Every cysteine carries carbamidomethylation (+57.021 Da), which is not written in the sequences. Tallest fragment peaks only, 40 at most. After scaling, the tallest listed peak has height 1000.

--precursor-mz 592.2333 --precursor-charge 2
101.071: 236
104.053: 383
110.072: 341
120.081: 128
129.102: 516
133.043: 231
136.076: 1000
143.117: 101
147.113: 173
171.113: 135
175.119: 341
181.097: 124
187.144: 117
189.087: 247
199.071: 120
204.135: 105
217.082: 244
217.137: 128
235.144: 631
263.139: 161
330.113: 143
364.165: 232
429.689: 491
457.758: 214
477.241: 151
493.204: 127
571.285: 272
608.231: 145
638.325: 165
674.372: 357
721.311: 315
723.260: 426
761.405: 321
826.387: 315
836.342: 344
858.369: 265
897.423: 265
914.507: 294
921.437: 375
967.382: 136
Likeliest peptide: DTMLDDECGK [99%]
Modifications: only the fixed ones | Chemical formula: C45H74N12O21S2 | Error: -1.0 ppm | Intensity explained: 33% | Cleavages seen: 8 of 9 | Precursor neutral mass: 1182.452 Da
Explained peaks: {"imm(M)": 104.053, "y1-H2O": 129.102, "imm(C(cam))": 133.043, "y1": 147.113, "a2": 189.087, "b2-H2O": 199.071, "y2": 204.135, "b2": 217.082, "b3-H2O": 330.113, "y3": 364.165, "y4": 493.204, "y5": 608.231, "y6": 723.260, "y7": 836.342, "y8": 967.382}

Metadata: The sample comes from Dreissena rostriformis bugensis. The sample: material: digestive gland. Digestion: trypsin. MS/MS acquired on Q Exactive HF-X.